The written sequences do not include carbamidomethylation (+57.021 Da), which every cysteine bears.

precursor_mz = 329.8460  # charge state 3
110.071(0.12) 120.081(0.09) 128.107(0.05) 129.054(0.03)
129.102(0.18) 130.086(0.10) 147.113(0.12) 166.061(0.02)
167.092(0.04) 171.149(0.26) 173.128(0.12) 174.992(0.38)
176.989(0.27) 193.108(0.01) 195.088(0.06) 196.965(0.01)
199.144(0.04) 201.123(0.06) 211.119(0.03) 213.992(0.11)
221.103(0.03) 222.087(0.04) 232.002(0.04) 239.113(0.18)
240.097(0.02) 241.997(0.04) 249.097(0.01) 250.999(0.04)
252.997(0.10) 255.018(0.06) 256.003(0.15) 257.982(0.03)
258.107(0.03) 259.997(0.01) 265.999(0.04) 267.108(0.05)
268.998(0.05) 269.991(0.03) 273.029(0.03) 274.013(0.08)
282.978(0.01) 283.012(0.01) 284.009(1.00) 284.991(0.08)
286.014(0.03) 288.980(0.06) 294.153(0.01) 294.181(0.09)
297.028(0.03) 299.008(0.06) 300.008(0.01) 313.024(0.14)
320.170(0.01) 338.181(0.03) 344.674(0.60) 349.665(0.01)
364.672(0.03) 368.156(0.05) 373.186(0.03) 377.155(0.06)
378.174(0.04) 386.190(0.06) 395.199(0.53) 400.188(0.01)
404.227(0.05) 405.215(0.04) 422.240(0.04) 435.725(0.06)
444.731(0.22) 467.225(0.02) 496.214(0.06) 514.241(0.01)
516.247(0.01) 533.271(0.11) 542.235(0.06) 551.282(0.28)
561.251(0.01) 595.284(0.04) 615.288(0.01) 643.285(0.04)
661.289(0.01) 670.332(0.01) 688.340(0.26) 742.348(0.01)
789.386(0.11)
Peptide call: VVTHEQFK
P(correct): 0.99
Error: -2.4 ppm
Protein match: Serine/threonine-protein kinase PAK 6 (PAK6, Q9NQU5)
Protein positions: 384-391
Precursor neutral mass: 986.516 Da
Stretches of unproven order: none
Peaks accounted for: imm(H) 110.07, imm(F) 120.08, y1-H2O+ 129.10, y1-NH3+ 130.09, y1+ 147.11, a2+ 171.15, internal VT-CO 173.13, b2+ 199.14, internal VT 201.12, internal TH-CO 211.12, internal TH-H2O 221.10, internal TH 239.11, internal EQ-H2O 240.10, internal HE-H2O 249.10, internal EQ 258.11, internal HE 267.11, y2+ 294.18, internal VTH-H2O 320.17, internal VTH 338.18, y5++ 344.67, internal THE 368.16, y6-H2O++ 386.19, y6++ 395.20, y3-H2O+ 404.23, y3-NH3+ 405.22, y3+ 422.24, y7-H2O++ 435.73, y7++ 444.73, internal VTHE 467.23, internal THEQ 496.21, y4-H2O+ 533.27, internal HEQF 542.24, y4+ 551.28, y5-H2O+ 670.33, y5+ 688.34, y6+ 789.39

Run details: The biological source of the sample is Homo sapiens. These are HCD spectra.